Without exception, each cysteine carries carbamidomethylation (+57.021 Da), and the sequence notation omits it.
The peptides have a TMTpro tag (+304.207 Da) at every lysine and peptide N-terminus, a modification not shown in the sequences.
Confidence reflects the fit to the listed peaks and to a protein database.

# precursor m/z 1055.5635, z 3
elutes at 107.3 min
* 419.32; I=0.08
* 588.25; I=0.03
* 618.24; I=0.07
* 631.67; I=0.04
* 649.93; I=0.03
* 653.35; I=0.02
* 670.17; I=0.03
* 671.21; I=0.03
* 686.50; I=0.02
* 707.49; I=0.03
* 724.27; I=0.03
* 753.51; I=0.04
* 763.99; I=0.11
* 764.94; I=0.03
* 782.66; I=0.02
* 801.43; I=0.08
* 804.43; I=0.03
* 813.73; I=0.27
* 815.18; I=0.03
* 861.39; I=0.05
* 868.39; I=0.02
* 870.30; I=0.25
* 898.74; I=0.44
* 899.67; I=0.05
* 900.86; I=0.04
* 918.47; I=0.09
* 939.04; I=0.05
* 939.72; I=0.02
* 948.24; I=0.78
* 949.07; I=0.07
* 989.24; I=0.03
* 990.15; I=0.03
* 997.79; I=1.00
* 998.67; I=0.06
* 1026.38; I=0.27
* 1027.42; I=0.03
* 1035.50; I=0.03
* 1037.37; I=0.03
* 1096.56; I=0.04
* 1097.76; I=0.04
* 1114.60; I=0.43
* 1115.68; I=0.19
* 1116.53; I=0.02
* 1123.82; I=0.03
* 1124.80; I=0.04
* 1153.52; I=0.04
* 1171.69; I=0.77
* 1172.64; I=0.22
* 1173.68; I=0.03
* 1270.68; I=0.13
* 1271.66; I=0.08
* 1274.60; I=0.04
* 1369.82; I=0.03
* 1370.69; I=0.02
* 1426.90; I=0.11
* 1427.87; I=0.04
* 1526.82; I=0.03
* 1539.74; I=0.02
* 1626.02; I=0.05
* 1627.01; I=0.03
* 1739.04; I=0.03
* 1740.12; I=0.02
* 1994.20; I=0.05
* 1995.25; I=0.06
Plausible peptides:
  NPGLDPATIDDIVLGVVGPVGDQGSDIAR (confident, 99%)
Modifications: only the fixed ones; Formula: C131[13C]7H227N35[15N]2O47; Theoretical neutral mass: 3163.6686 Da; Error: +0.0 ppm; Backbone bonds with an ion: 13 of 28; Species: Streptomyces venezuelae; Neutral mass: 3163.669 Da
Interpreted peaks: 997.79 = b17++, 948.24 = b16++, 1171.69 = y12, 898.74 = b15++ or b6, 1114.60 = y11, 813.73 = b13++, 1026.38 = b18++, 870.30 = b14++, 1172.64 = y12 M+1, 1115.68 = y11 M+1, 1270.68 = y13, 1426.90 = y15, 763.99 = b12++, 918.47 = y9, 419.32 = b1, 801.43 = b5, 1271.66 = y13 M+1, 618.24 = y6, 1995.25 = b17 M+1, 1994.20 = b17, 1626.02 = b13, 939.04 = b16-H2O++, 861.39 = y8, 1427.87 = y15 M+1, 1153.52 = y12-H2O, 1096.56 = y11-H2O, 1526.82 = b12, 1739.04 = b14, 1627.01 = b13 M+1, 1369.82 = y14, 1370.69 = y14 M+1, 1539.74 = y16, 686.50 = b4, 1740.12 = b14 M+1

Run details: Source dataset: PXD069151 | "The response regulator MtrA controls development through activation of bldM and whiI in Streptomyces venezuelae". Biological source: Streptomyces venezuelae. Sample conditions: strain: NRRL B-65442; material: mycelium from agar colonies; time: 5 days; mixed channels: wild type and mtrA deletion, each on MYM agar and R2YE agar; genome: NZ_CP018074.1. Digest: trypsin. MS/MS on Orbitrap Eclipse, fragmentation by CID. MS2 resolution: low (0.5 m/z tolerance).